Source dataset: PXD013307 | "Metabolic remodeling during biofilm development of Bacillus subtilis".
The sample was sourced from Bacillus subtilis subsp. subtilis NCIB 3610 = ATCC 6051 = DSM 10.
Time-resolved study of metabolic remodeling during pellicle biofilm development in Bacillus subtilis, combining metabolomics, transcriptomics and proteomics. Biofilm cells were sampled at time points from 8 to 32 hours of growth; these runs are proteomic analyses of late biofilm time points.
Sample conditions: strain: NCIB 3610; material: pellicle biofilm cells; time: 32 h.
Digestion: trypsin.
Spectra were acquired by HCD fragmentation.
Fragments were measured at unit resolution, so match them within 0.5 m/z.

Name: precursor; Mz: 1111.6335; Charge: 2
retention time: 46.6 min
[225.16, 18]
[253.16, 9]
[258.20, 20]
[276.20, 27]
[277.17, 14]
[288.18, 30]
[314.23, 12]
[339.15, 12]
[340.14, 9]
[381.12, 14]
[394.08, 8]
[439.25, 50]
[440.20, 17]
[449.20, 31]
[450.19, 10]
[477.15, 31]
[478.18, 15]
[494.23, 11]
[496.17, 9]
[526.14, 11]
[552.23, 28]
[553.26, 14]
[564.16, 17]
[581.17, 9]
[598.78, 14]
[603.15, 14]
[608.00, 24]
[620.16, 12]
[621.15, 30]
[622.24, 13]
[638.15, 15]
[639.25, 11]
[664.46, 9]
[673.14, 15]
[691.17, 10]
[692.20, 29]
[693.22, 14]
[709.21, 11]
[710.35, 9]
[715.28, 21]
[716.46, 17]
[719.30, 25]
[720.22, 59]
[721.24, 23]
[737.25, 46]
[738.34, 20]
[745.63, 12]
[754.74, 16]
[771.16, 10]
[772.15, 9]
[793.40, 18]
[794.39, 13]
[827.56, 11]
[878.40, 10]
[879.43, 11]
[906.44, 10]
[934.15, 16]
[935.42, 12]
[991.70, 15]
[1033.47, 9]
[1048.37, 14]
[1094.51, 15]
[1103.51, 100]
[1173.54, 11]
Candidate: KLHFLLQDLHALPHVGDIR
Conf.: 0.90
Theoretical neutral mass: 2221.2484 Da | Precursor error: +1.8 ppm | Bonds covered: 4 of 18 | Source protein: L-Lysine--8-amino-7-oxononanoate transaminase (bioK, P53555) | Observed mass: 2221.252 Da | Residues the ladder does not order: K1-F4, L5-A11, P13-D17, I18-R19
Peaks accounted for:
225.16: b2-NH3
288.18: y2
526.14: b4
793.40: y7
906.44: y8
1103.51: prec-NH3^2